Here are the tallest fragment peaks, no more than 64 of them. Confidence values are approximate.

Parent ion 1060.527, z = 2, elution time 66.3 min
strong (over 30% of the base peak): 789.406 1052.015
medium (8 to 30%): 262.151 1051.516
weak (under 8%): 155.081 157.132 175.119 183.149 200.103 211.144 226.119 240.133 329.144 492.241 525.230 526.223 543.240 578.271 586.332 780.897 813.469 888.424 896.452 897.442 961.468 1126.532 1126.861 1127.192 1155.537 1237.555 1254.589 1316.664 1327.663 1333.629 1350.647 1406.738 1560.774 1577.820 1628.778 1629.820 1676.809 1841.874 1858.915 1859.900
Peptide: QAEVDPILWYRQETESR 90%
Modifications: none | Elemental formula: C93H142N26O31 | Theoretical neutral mass: 2119.0334 Da | Intensity explained: 87% | Bonds covered: 7 of 16 | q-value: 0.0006 | Observed mass: 2119.039 Da
Fragment assignments:
y_1 175.119
int. PI-28 183.149
b_2 200.103
int. PI 211.144
y_2 262.151
b_3 329.144
y_4 492.241
b_5-18 525.230
b_5 543.240
y_12-17^2 780.897
y_12^2 789.406
y_7-17 888.424
y_14^2 896.452
parent-18^2 1051.516
parent-17^2 1052.015
y_9-17 1237.555
y_9 1254.589
y_10-17 1350.647
y_12-17 1560.774
y_12 1577.820
b_15-17 1841.874
b_15 1858.915

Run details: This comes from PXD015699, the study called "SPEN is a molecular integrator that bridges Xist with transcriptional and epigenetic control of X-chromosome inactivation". Organism of origin: Mus musculus. enzyme=trypsin. Spectra were acquired by HCD fragmentation; the instrument was Q Exactive HF-X.